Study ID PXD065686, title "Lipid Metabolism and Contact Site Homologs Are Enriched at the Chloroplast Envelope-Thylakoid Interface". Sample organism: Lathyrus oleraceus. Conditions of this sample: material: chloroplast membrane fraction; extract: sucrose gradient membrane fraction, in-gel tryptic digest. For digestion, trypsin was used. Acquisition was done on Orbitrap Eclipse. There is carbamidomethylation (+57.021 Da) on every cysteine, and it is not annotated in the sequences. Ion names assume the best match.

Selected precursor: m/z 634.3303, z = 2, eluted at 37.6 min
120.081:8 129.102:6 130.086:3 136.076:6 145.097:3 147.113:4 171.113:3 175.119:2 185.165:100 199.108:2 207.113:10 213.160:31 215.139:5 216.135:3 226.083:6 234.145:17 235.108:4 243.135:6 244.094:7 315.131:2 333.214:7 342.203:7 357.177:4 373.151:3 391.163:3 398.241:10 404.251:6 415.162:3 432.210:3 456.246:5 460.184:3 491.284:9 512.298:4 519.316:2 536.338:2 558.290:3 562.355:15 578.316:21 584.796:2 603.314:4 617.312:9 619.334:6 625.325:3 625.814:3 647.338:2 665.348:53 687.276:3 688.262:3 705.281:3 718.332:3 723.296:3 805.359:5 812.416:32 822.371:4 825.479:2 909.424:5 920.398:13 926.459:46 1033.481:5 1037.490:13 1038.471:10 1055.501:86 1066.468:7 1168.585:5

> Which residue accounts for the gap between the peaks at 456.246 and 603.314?
The peaks are 147.068 apart, matching phenylalanine (F) with residue mass 147.068.

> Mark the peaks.
mz,ion
147.113,y1
234.145,y2
333.214,y3
404.251,y4
491.284,y5
578.316,y6
665.348,y7
812.416,y8
926.459,y9
1055.501,y10
1168.585,y11
584.796,y11++
213.160,b2
342.203,b3
456.246,b4
603.314,b5
129.102,y1-H2O
130.086,y1-NH3
216.135,y2-H2O
647.338,y7-H2O
909.424,y9-NH3
1037.490,y10-H2O
1038.471,y10-NH3
185.165,a2
625.325,precursor-H2O++
625.814,precursor-NH3++
171.113,internal-AV
207.113,internal-FS-CO
215.139,internal-IE-CO
226.083,internal-EN-H2O
235.108,internal-FS
243.135,internal-IE
244.094,internal-EN
357.177,internal-IEN
373.151,internal-ENF-H2O
391.163,internal-ENF
120.081,imm. F

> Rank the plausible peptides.
VIENFSSSAVSK
Confidence: very strong

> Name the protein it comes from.
G domain-containing protein (KIW84_061688, A0A9D5A791, Pisum sativum), residues 788 to 799.